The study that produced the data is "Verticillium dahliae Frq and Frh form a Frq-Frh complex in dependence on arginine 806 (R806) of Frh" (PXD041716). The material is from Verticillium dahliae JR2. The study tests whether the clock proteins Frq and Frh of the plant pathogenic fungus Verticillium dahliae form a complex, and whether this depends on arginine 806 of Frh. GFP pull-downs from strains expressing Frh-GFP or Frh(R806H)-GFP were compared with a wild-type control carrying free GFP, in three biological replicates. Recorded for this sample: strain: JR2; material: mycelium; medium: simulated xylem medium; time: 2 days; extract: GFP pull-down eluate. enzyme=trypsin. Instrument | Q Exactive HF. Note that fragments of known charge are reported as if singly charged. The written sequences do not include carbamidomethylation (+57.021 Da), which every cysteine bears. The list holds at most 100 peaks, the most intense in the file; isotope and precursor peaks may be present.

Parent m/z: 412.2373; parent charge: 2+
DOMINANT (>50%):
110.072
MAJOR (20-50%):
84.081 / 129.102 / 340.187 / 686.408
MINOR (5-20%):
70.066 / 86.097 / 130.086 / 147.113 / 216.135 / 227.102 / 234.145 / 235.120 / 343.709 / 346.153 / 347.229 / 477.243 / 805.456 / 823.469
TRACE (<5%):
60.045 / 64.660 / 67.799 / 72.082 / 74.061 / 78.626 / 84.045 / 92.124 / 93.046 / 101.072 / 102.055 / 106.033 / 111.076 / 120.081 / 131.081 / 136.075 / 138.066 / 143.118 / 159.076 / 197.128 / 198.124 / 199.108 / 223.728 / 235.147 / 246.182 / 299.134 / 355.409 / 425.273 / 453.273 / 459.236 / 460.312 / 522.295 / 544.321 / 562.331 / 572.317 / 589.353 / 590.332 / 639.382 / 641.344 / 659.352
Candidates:
1) HPELLSK (0.99)
Molecular formula: C37H62N10O11
Calculated monoisotopic mass: 822.4600 Da
Mass error: +0.1 ppm
Share of listed intensity explained: 87%
Cleavages seen: 6 of 6
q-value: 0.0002
Source protein: Fructose-bisphosphate aldolase (BJF96_g46, A0A2J8D910)
Protein positions: 240-246
Neutral mass: 822.460 Da
Peptide ends: one end was not made by the enzyme
Stretches of unproven order: none
Fragment matches:
110.072,imm H
129.102,y1-18
686.408,y6
84.081,imm K-17
340.187,int(PEL)
147.113,y1
235.120,b2
234.145,y2
86.097,imm L/I
823.469,precursor
130.086,y1-17
227.102,int(PE)
70.066,imm P
346.153,b3-18
216.135,y2-18
477.243,b4
347.229,y3
343.709,y6(2+)
460.312,y4
572.317,b5-18
453.273,int(PELL)
199.108,int(PE-28)
111.076,imm H M+1
60.045,imm S
589.353,y5
84.045,imm E-18
102.055,imm E
659.352,b6-18
590.332,b5
459.236,b4-18
235.147,y2 M+1
562.331,a5